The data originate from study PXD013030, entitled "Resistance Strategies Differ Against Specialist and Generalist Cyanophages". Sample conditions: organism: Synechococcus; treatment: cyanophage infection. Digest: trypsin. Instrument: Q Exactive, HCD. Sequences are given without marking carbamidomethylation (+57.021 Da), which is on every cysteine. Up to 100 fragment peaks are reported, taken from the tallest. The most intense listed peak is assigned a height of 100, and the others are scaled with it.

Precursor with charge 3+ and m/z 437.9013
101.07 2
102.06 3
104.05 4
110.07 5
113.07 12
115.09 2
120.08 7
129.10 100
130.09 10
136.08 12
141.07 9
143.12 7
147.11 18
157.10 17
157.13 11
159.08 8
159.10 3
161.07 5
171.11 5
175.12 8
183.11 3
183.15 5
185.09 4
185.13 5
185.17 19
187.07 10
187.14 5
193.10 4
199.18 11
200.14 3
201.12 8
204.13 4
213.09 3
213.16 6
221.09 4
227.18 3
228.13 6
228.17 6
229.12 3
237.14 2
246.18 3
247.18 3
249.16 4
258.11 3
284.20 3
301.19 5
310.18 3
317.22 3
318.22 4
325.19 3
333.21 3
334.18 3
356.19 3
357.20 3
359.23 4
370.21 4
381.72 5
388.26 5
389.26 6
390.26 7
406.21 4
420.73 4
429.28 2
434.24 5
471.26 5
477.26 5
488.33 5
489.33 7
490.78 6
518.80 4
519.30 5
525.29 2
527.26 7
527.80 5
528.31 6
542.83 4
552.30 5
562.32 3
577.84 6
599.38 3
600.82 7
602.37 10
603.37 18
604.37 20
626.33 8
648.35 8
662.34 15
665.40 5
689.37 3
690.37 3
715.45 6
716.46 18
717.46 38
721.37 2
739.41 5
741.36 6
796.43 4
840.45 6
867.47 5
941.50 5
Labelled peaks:
- 147.11: y1+
- 527.26: y4+
- 626.33: y5+
- 739.41: y6+
- 370.21: y6++
- 840.45: y7+
- 420.73: y7++
- 941.50: y8+
- 471.26: y8++
- 527.80: y9++
- 187.07: b2+
- 258.11: b3+
- 129.10: y1-H2O+
- 130.09: y1-NH3+
- 518.80: y9-H2O++
- 159.08: a2+
- 101.07: immonium Q
- 110.07: immonium H
- 519.30: y9-H2O++ M+1
- 528.31: y9++ M+1
Best hit: ADALTTIVHQDK
Conf.: probable
Also possible: none close
Mods: none | Chemical formula: C56H94N16O20 | Monoisotopic mass: 1310.6830 Da | Precursor error: -0.7 ppm | Share of listed intensity explained: 30% | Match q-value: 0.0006 | Order not fixed by the main ion series: A1-D2, H9-D11